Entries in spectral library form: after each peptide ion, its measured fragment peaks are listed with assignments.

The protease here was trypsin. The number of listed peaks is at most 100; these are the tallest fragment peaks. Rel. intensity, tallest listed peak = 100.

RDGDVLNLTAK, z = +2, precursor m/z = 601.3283
1201.645:100.0
1016.507:54.0
770.380:32.3 = b(7)
129.100:29.7
618.325:25.0
414.235:18.2
903.459:17.1
147.111:15.8 = y(1)
286.105:13.9
883.463:13.2 = b(8)
244.160:11.8
656.337:11.8 = b(6)
958.511:11.6
731.409:11.3
846.438:11.1
966.505:10.4 = b(9)-H2O
171.084:9.9
218.150:9.7 = y(2)
543.252:9.7 = b(5)
855.470:9.6 = a(8)
1183.641:9.2
159.078:9.0
130.078:8.4
984.511:8.1 = b(9)
718.375:7.5
1055.549:7.4 = b(10)
281.129:7.2
444.184:6.8 = b(4)
285.167:6.6
371.193:6.6
1027.554:6.6 = a(10)
319.196:6.4 = y(3)
136.074:5.9
187.085:5.7
940.491:5.3
583.299:5.2
219.135:5.2
201.124:5.2 = y(2)-NH3
120.079:4.8
956.521:4.6 = a(9)
203.103:3.9
175.115:3.8
447.220:3.7
226.143:3.7
391.184:3.7
455.212:3.5
183.132:3.4
561.305:3.4
201.155:3.3
326.172:3.1
998.494:3.1
228.131:3.0
276.156:3.0
253.155:2.8
259.112:2.7
656.342:2.6
949.479:2.4
984.515:2.4
399.189:2.4
1073.562:2.3
215.134:2.3
301.188:2.3 = y(3)-H2O
753.349:2.2 = b(7)-NH3
628.335:2.2
311.172:2.1
207.112:2.0
242.152:2.0
831.456:2.0
1157.639:2.0
332.193:2.0
742.374:1.9
211.135:1.8
1011.528:1.7
758.466:1.6
829.414:1.6
197.128:1.6
272.141:1.6
473.224:1.5
145.080:1.4
247.071:1.4
673.363:1.4
913.447:1.4
427.202:1.3
240.122:1.2
223.147:1.1
230.111:1.0
Estimated confidence: 99%

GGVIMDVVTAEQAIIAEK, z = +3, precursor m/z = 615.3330
183.147:100.0
1018.454:95.2
211.144:57.0
1073.576:49.6 = y(10)
905.371:48.7
302.150:46.8
214.119:46.7 = b(3)
644.400:43.8 = y(6)
1131.535:42.5
460.274:40.2 = y(4)
972.536:34.9 = y(9)
573.348:34.3
347.188:34.0 = y(3)
1227.684:33.6
901.499:33.4 = y(8)
772.457:32.8 = y(7)
147.111:32.5 = y(1)
129.096:31.1
120.081:29.9
173.103:20.8
247.075:20.1
360.156:18.6 = IMD internal
201.107:17.1
553.401:16.2
425.223:15.8
203.102:15.5
505.330:15.1
199.156:15.0
755.434:14.8 = y(7)-NH3
1172.652:14.7 = y(11)
558.292:14.5
588.281:14.3
672.336:13.7 = b(7)
278.154:13.5
597.272:13.3
495.236:13.2
258.135:13.1
541.245:12.4
327.202:12.3 = b(4)
513.258:12.2
271.144:12.0
569.279:11.5
130.072:10.9
276.155:10.6 = y(2)
240.105:10.4
883.482:10.4 = y(8)-H2O
373.209:10.1
703.316:9.6
499.188:9.3
445.213:9.2 = MDVV internal
329.145:9.1 = AEQ internal
145.097:8.9
217.137:8.7
299.207:8.5 = a(4)
528.250:8.5
523.261:8.0
442.195:8.0
171.136:7.9
501.246:7.7
207.099:7.5
467.245:7.4
469.381:7.3
324.228:6.9
205.098:6.9
463.226:6.7
427.229:6.7
505.252:5.9
477.230:5.9
403.198:5.9
245.132:5.7
377.727:5.6 = y(7)-H2O++
400.184:5.4 = AEQA internal
110.071:4.6
281.198:4.2
268.167:4.2
Estimated confidence: 99%

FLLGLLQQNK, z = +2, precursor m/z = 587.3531
120.081:100.0 = immonium F
233.165:62.0 = a(2)
913.547:52.0 = b(8)
129.099:42.6
495.236:39.6
541.239:38.4
513.250:37.1
630.345:34.1 = y(5)
800.458:33.0 = y(7)
261.159:30.6 = b(2)
136.075:29.3
523.232:28.8
477.230:27.5
467.244:24.3
673.400:21.2
743.428:19.8 = y(6)
505.224:19.2
485.256:17.7
857.469:17.0
786.492:16.5
147.112:15.2 = y(1)
459.216:15.1
143.084:14.6
213.111:13.4
551.235:13.0
318.182:12.5
389.216:12.2 = y(3)
449.234:11.9
110.071:11.6
349.230:11.5
569.246:10.8
102.056:10.4
317.198:10.2
201.123:9.1
183.131:8.8
439.248:8.3
645.365:8.2
243.132:8.2
191.118:8.1
187.128:8.0
201.135:7.8
500.243:7.4 = y(4)-NH3
421.237:7.2
284.195:6.9 = LLG internal
516.336:6.4
395.177:6.4
956.519:6.1
455.214:5.9
413.210:5.5
465.230:5.2
133.080:4.9
216.031:4.8
441.192:4.8
431.219:4.7
323.170:4.6
197.129:4.6
276.135:4.6
361.225:4.4
141.102:4.2
157.134:4.2
127.087:4.2
363.182:4.1
217.122:3.9
219.111:3.9
269.125:3.8
329.143:3.6
116.069:3.3
375.235:3.2
355.230:3.2 = LLQ internal
230.479:3.0
193.506:2.8
245.114:2.6
189.127:2.6
225.160:2.6
171.115:2.6
Estimated confidence: 99%